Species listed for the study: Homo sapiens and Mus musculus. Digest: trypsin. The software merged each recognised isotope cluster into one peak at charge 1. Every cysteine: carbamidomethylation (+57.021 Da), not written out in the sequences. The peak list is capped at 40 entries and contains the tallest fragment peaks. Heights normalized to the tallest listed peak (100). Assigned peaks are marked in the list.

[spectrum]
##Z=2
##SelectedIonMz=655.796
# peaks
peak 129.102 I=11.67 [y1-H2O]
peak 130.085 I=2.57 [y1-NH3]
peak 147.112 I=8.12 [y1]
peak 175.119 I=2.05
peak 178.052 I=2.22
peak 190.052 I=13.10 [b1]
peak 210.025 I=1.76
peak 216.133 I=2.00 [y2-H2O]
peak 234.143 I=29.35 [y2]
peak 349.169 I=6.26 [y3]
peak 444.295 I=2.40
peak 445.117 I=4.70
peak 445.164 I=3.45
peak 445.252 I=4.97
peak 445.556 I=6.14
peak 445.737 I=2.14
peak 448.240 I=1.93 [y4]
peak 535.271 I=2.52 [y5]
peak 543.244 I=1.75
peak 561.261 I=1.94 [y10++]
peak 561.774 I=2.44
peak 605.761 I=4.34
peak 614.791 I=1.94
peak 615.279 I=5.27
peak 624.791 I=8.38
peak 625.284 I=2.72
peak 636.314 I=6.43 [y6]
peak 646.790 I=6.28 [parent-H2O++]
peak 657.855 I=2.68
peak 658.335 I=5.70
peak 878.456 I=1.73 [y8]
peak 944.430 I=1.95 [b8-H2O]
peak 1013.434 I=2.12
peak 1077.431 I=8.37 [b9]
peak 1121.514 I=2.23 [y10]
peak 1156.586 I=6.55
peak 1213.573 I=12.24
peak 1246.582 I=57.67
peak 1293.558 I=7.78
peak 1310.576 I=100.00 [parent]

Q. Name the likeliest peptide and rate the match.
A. (ac)-M(ox)ENNKTSVDSK [very high, 99%]

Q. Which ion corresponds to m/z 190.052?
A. m/z 190.052 is assigned as b1, that is, the first residue (M), charge 1+.